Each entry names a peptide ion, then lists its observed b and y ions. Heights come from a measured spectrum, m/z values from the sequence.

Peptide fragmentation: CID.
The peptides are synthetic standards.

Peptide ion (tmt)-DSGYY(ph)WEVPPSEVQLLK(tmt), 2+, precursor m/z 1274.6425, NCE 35
376.276 : 2% y1
489.360 : 3% y2
602.444 : 1% y3
652.314 : 2% b4
730.502 : 2% y4
829.571 : 3% y5
895.344 : 5% b5
958.613 : 2% y6
1045.646 : 4% y7
1081.423 : 6% b6
1142.698 : 5% y8
1210.466 : 29% b7
1239.751 : 100% y9
1309.534 : 64% b8
1338.819 : 8% y10
1406.587 : 2% b9
1467.862 : 2% y11
1653.941 : 3% y12
1818.782 : 1% b13

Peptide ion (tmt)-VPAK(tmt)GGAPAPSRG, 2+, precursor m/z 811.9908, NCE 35
328.180 : 2% y7++
329.239 : 24% b1
416.225 : 3% y4
487.262 : 1% y5
497.328 : 2% b3
520.337 : 2% b7++
563.830 : 2% y10++
568.863 : 2% b8++
584.315 : 10% y6
599.349 : 1% y11++
604.382 : 8% b9++
647.875 : 100% y12++
652.908 : 1% b10++
655.352 : 3% y7
696.424 : 3% b11++
712.374 : 5% y8
769.395 : 13% y9
774.475 : 18% b12++
854.586 : 6% b4
911.608 : 2% b5
968.629 : 2% b6
1039.666 : 10% b7
1126.653 : 3% y10
1136.719 : 1% b8
1197.690 : 3% y11
1207.756 : 7% b9
1294.743 : 93% y12

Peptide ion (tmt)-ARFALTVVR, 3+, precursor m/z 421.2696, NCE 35
175.119 : 33% y1
187.132 : 2% y3++
229.158 : 29% b2++
237.655 : 1% y4++
274.187 : 11% y2
294.197 : 4% y5++
301.207 : 7% b1
302.692 : 6% b3++
329.716 : 3% y6++
338.211 : 7% b4++
373.256 : 22% y3
394.753 : 10% b5++
403.250 : 7% y7++
445.276 : 29% b6++
457.308 : 2% b2
474.303 : 49% y4
481.301 : 24% y8++
494.811 : 100% b7++
544.345 : 60% b8++
587.388 : 44% y5
604.377 : 1% b3
658.425 : 34% y6
805.493 : 8% y7
889.546 : 4% b6
988.614 : 8% b7

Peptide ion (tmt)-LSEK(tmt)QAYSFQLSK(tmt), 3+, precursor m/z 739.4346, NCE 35
343.254 : 9% b1
376.276 : 13% y1
430.286 : 3% b2
458.797 : 8% b4++
463.308 : 43% y2
522.826 : 22% b5++
558.345 : 49% b6++
559.329 : 22% b3
576.392 : 42% y3
639.877 : 67% b7++
683.393 : 54% b8++
704.450 : 25% y4
756.927 : 21% b9++
820.956 : 100% b10++
829.488 : 24% y10++
851.519 : 22% y5
877.498 : 44% b11++
894.009 : 4% y11++
916.587 : 2% b4
921.014 : 10% b12++
937.525 : 38% y12++
938.551 : 45% y6
1044.645 : 3% b5
1101.614 : 13% y7
1115.682 : 3% b6
1172.651 : 7% y8
1278.746 : 3% b7
1300.710 : 2% y9
1365.778 : 1% b8
1512.846 : 1% b9

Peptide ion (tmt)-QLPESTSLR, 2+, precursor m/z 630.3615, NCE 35
288.203 : 3% y2
346.682 : 1% y6++
358.229 : 70% b1
375.235 : 3% y3
451.751 : 1% y8++
471.313 : 61% b2
476.283 : 3% y4
563.315 : 53% y5
568.366 : 5% b3
692.357 : 3% y6
697.408 : 47% b4
784.440 : 9% b5
789.410 : 100% y7
885.488 : 12% b6
902.494 : 48% y8
972.520 : 17% b7
1085.604 : 21% b8

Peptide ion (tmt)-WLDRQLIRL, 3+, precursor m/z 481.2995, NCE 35
399.769 : 100% y6++
401.287 : 50% y3
416.250 : 11% b1
464.764 : 17% b5++
514.371 : 11% y4
521.306 : 11% b6++
529.334 : 11% b2
577.848 : 17% b7++
642.430 : 33% y5
644.361 : 83% b3